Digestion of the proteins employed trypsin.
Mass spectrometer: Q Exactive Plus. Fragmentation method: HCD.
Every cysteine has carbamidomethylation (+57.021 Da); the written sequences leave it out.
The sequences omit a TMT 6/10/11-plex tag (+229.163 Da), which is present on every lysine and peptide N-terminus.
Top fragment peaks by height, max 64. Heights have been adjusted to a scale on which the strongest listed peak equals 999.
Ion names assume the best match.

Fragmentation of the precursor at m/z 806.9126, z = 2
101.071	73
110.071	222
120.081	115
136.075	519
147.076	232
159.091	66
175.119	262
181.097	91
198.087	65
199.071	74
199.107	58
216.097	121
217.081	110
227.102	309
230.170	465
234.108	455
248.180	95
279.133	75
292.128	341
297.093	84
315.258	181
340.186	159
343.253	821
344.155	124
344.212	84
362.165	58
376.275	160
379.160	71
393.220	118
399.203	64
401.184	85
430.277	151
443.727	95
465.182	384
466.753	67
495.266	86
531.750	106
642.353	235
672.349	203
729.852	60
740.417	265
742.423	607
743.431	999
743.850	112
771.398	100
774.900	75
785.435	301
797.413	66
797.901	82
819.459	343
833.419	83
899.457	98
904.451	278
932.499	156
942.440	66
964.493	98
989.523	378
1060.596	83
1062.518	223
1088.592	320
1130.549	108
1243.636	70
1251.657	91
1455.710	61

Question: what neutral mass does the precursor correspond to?
Evaluating 2 × (m/z − 1.00728) gives 1611.811 Da.

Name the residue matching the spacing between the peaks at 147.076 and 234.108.
Peak-to-peak difference 87.032; matches serine (S), residue mass 87.032.

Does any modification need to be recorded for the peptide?
None to report.

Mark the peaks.
147.08 [y1 +Q], 234.11 [y2 +S], 362.17 [y3 +Q], 672.35 [b4], 785.44 [b5 +L], 932.50 [b6 +F], 989.52 [b7 +G], 1088.59 [b8 +V], 1251.66 [b9 +Y], 216.10 [y2-H2O], 217.08 [y2-NH3], 344.16 [y3-H2O], 1060.60 [a8], 797.90 [precursor-H2O 2+], 379.16 [int. YQS], 101.07 [imm Q], 120.08 [imm F], 136.08 [imm Y], 230.17 [whole tag]

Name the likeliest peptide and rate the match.
GEQQLFGVYQSQ
Probability: 99%
Could also be: none found